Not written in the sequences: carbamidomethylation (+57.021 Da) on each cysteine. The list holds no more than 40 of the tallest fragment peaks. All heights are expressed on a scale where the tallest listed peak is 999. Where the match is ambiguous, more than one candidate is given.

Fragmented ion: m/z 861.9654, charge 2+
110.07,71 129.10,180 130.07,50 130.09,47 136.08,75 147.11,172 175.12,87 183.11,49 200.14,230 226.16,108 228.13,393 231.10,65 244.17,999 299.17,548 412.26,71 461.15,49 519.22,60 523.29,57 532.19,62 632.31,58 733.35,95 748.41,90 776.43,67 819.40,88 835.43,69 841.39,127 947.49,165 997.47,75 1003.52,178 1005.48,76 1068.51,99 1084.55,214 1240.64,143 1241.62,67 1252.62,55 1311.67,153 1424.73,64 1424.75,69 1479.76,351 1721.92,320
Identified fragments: 147.11 y1 +K, 244.17 y2 +P, 519.22 y4 +CD, 632.31 y5 +L, 733.35 y6 +T, 947.49 y8 +TI, 1084.55 y9 +H, 1240.64 y11 +GV, 1311.67 y12 +A, 1424.75 y13 +L, 748.41 y14^2 +A, 228.13 b2 +NL, 299.17 b3 +A, 412.26 b4 +L, 776.43 b8, 1479.76 b14, 129.10 y1-H2O, 130.09 y1-NH3, 226.16 y2-H2O, 523.29 b6-NH3, 200.14 a2, 110.07 imm H
Candidate: NLALAGVHTITLCDPK
Reliability: 99%
Modifications: only the fixed ones | Elemental formula: C75H127N21O23S | Theoretical neutral mass: 1721.9134 Da | Bond coverage: 11 of 15 | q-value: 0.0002 | Protein match: Ubiquitin-like 1-activating enzyme E1A (Tb09.211.3610, Q38DE8) | Protein positions: 107-122 | Measured neutral mass: 1721.916 Da

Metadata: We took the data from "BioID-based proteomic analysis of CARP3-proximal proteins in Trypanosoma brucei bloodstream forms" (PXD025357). Species: Trypanosoma brucei. The sample: material: cells; time: bloodstream form. Enzyme: trypsin. MS/MS acquired on Q Exactive. Charge deconvolution was applied to those fragments whose charge was readable.